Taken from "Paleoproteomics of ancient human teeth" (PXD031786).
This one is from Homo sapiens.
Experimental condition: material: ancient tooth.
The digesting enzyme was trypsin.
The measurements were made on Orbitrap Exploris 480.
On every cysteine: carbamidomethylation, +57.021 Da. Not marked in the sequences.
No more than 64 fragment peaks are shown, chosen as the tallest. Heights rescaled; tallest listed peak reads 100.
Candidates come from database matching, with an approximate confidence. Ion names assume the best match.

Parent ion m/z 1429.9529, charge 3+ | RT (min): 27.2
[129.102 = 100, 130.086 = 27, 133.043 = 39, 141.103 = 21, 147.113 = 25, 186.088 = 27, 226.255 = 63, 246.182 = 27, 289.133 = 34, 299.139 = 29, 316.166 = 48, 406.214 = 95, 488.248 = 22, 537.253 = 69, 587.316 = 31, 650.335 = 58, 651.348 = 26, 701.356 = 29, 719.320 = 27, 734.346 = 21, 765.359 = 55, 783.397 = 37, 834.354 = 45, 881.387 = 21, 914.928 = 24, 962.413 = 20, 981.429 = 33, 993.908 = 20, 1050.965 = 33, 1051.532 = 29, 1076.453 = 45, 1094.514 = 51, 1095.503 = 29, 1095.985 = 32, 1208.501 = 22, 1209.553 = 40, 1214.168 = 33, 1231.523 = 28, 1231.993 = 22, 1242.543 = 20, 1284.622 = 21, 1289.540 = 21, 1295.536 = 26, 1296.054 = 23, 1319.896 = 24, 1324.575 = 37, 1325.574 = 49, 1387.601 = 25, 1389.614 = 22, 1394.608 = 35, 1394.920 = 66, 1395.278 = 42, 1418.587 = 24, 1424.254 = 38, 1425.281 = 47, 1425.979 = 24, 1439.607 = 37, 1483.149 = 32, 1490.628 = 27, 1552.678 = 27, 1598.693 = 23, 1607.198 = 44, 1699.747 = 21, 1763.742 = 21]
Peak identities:
y1 +K: 147.113
y2 +V: 246.182
y3 +C: 406.214
y4 +M: 537.253
y5 +I: 650.335
y6 +D: 765.359
y8 +TD: 981.429
y9 +L: 1094.514
y10 +D: 1209.553
y11 +D: 1324.575
y12 +D: 1439.607
y13 +L: 1552.678
y14 +F: 1699.747
b2 +IW(ox): 316.166
b5 +CKD: 719.320
b6 +D: 834.354
b7 +Q: 962.413
b8 +N: 1076.453
b13: 1598.693
y1-H2O: 129.102
y1-NH3: 130.086
precursor-NH3^3: 1424.254
imm(C(cam)): 133.043
y11+i: 1325.574
Suggested sequence: IW(ox)CKDDQNPHSSNICNISCDKFLDDDLTDDIMCVK
Posterior probability: 75%
Other possibilities: none
Observed mass: 4286.837 Da